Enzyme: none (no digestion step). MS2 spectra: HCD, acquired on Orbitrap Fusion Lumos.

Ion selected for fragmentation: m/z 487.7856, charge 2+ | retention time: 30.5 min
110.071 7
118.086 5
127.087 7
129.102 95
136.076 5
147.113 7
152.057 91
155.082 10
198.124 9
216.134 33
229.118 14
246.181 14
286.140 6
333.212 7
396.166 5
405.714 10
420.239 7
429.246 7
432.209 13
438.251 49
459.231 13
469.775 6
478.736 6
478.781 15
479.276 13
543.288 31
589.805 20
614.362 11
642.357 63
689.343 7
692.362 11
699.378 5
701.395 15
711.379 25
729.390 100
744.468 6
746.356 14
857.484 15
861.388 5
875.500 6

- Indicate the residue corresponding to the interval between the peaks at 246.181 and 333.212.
  The spacing of 87.031 matches serine (S), whose residue mass is 87.032.

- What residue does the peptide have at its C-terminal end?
  Valine (V).

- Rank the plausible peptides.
  1. ASRVEVSKV	0.99

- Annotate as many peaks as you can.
  118.086: y1
246.181: y2
333.212: y3
420.239: b8-H2O^2
429.246: b8^2
478.781: parent-H2O^2
479.276: parent-NH3^2
543.288: b5
614.362: a6
642.357: b6
701.395: a7
711.379: b7-H2O
729.390: b7
857.484: b8

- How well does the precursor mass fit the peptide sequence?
  Theoretical m/z 487.7851; mass error +1.0 ppm.

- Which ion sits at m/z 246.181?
  mz=246.181; ion=y2; description=the last 2 residues (KV), charge 1+

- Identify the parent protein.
  Carbamoyl-phosphate synthase [ammonia], mitochondrial (CPS1, P31327), residues 417 to 425.

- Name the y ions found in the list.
  y1, y2 and y3.